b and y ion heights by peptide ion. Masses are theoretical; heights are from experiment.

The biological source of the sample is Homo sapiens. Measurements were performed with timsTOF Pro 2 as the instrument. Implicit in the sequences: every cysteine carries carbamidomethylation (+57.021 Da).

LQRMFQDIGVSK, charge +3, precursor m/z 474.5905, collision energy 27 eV
- 234.145 / 100 [y2]
- 390.235 / 37 [y4]
- 398.251 / 23 [b3]
- 460.226 / 44 [b7 2+]
- 503.319 / 49 [y5]
- 545.279 / 44 [b9 2+]
- 590.811 / 37 [y10 2+]
- 618.346 / 28 [y6]
- 654.840 / 10 [y11 2+]
- 676.360 / 31 [b5]
- 746.404 / 38 [y7]
- 919.445 / 36 [b7]
- 1024.513 / 25 [y9]
- 1089.551 / 39 [b9]

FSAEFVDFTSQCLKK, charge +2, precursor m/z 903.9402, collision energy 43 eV
- 235.108 / 56 [b2]
- 306.145 / 69 [b3]
- 435.187 / 43 [b4]
- 548.323 / 98 [y4]
- 582.256 / 100 [b5]
- 676.381 / 27 [y5]
- 681.324 / 32 [b6]
- 763.413 / 58 [y6]
- 796.351 / 49 [b7]
- 864.461 / 96 [y7]
- 943.420 / 6 [b8]
- 1011.529 / 66 [y8]
- 1126.556 / 48 [y9]
- 1131.499 / 14 [b10]
- 1225.625 / 32 [y10]
- 1372.693 / 35 [y11]
- 1501.736 / 34 [y12]

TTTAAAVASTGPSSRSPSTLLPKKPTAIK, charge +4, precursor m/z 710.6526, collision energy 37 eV
- 375.187 / 61 [b4]
- 441.792 / 94 [y8 2+]
- 446.225 / 61 [b5]
- 498.334 / 100 [y9 2+]
- 517.262 / 60 [b6]
- 529.334 / 14 [y5]
- 605.400 / 72 [y11 2+]
- 616.330 / 44 [b7]
- 657.429 / 30 [y6]
- 862.525 / 76 [y16 2+]
- 882.577 / 54 [y8]
- 954.568 / 78 [y18 2+]
- 983.078 / 75 [y19 2+]
- 995.661 / 44 [y9]
- 1033.602 / 45 [y20 2+]
- 1077.118 / 63 [y21 2+]
- 1112.637 / 56 [y22 2+]
- 1209.793 / 26 [y11]

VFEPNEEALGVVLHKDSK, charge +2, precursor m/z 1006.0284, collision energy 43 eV
- 614.326 / 59 [y5]
- 727.410 / 19 [y6]
- 845.368 / 40 [b7]
- 916.405 / 55 [b8]
- 1029.489 / 81 [b9]
- 1166.689 / 48 [y11]
- 1284.647 / 100 [b12]
- 1295.732 / 42 [y12]
- 1424.774 / 64 [y13]